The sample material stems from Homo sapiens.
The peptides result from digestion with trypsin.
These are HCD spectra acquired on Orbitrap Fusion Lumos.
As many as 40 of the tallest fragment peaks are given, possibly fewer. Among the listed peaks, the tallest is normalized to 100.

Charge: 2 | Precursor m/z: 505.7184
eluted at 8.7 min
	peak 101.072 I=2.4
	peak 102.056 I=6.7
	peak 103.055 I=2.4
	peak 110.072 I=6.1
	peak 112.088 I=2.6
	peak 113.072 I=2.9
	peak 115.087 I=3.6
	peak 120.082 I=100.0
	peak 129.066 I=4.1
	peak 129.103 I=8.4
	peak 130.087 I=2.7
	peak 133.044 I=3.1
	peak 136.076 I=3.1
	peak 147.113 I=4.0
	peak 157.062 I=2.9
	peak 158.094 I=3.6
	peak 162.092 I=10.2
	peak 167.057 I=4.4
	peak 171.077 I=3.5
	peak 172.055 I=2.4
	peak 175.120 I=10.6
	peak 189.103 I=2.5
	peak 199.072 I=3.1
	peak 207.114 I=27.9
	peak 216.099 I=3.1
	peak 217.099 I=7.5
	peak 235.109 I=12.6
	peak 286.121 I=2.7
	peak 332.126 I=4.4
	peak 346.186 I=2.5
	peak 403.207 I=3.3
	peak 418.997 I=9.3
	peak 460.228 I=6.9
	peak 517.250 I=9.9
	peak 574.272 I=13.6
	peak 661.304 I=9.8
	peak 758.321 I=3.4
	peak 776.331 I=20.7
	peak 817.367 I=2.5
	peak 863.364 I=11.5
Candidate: FSS(fo)SGGGGGGGR - 90%
Elemental formula: C39H59N15O17; Mass error: +0.9 ppm; Matched intensity: 72%; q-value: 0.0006; Species: Homo sapiens
Fragment matches:
- imm(R-NH3), 112.09
- imm(F), 120.08
- y1-NH3, 158.09
- y1, 175.12
- a2, 207.11
- b2-H2O, 217.10
- b2, 235.11
- b3-H2O, 332.13
- y4, 346.19
- y5, 403.21
- y6, 460.23
- y7, 517.25
- y8, 574.27
- y9, 661.30
- y10-H2O, 758.32
- y10, 776.33
- y11, 863.36